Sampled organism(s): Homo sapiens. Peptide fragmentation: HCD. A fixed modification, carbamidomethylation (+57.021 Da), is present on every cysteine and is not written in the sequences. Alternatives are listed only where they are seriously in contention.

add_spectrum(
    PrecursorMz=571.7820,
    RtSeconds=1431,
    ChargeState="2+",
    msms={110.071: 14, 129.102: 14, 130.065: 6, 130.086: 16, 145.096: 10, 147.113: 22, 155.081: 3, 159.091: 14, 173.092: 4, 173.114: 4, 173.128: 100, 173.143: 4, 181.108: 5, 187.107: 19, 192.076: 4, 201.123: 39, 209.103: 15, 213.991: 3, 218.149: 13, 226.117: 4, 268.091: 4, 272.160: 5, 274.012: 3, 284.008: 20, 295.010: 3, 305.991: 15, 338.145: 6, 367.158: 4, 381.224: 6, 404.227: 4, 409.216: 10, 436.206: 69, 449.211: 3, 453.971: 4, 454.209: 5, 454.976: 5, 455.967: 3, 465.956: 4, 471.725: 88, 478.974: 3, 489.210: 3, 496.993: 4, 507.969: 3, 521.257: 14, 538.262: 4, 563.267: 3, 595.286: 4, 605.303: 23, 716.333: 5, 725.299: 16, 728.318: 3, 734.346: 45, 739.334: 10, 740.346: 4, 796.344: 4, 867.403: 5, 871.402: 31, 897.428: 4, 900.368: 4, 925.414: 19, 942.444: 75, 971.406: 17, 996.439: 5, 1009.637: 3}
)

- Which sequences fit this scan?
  {"TVAHESNWAK": 0.99}

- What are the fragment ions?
    173.128 a2
  471.725 y8 2+
  942.444 y8
  436.206 y7 2+
  734.346 y6
  201.123 b2
  871.402 y7
  605.303 y5
  147.113 y1
  925.414 b8
  130.086 y1-NH3
  209.103 int. AH
  129.102 y1-H2O
  110.071 Imm-H
  159.091 Imm-W
  521.257 y9 2+
  218.149 y2
  739.334 b7
  409.216 b4
  381.224 a4
  338.145 int. AHE
  272.160 b3
  454.209 b8-H2O 2+
  181.108 int. AH-CO
  716.333 y6-H2O
  538.262 b5
  404.227 y3
  563.267 p-NH3 2+

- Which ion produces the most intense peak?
  At m/z 173.128: a2, corresponding to the first 2 residues (TV), charge 1+, minus CO.

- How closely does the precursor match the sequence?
  We calculate m/z 571.7831, so the error is -1.9 ppm.

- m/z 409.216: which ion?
  Assignment for m/z 409.216: b4, i.e. the first 4 residues (TVAH), charge 1+.